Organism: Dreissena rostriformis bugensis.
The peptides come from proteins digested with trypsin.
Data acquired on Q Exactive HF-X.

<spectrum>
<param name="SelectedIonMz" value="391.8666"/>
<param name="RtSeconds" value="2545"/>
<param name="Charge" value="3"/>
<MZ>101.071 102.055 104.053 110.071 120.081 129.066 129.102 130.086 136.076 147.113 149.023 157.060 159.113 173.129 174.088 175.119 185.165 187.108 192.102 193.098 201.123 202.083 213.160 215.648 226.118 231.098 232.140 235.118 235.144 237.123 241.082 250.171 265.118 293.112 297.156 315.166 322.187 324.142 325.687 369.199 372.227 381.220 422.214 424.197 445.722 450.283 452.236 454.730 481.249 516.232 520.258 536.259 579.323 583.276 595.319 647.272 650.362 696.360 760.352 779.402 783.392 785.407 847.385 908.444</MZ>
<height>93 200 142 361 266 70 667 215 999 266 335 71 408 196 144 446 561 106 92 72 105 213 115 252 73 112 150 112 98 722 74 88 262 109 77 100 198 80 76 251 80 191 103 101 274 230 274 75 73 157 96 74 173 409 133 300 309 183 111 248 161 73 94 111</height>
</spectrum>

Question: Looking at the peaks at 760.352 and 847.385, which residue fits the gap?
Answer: The observed gap, 87.033, agrees with the residue mass of serine (S), 87.032.

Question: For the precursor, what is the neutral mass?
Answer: Take the m/z, subtract 1.00728, multiply what remains by 3, and you get 1172.578 Da.

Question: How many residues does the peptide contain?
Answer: 10 residues in total.

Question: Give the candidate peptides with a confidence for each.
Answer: IVNSLMM(ox)HGR
How sure: high, 98%

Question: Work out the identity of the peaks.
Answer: y(1) +R = 175.119 | y(2) +G = 232.140 | y(3) +H = 369.199 | y(4) +M(ox) = 516.232 | y(5) +M = 647.272 | y(5) 2+ = 324.142 | y(6) +L = 760.352 | y(7) +S = 847.385 | y(7) 2+ = 424.197 | b(2) +IV = 213.160 | y(4)-CH4SO = 452.236 | y(5)-CH4SO = 583.276 | y(6)-CH4SO = 696.360 | y(7)-CH4SO = 783.392 | a(2) = 185.165 | internal-NSL-H2O = 297.156 | internal-NSL = 315.166 | immonium M = 104.053 | immonium H = 110.071

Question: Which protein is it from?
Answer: Uncharacterized protein (DPMN_147786, A0A9D4J0X8, Dreissena polymorpha), residues 335 to 344.

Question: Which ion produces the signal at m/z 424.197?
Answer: The identity of the m/z 424.197 peak is y(7) 2+: the last 7 residues (SLMMHGR), charge 2+.

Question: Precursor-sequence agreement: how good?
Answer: The calculated m/z comes out at 391.8671, for an error of -1.2 ppm.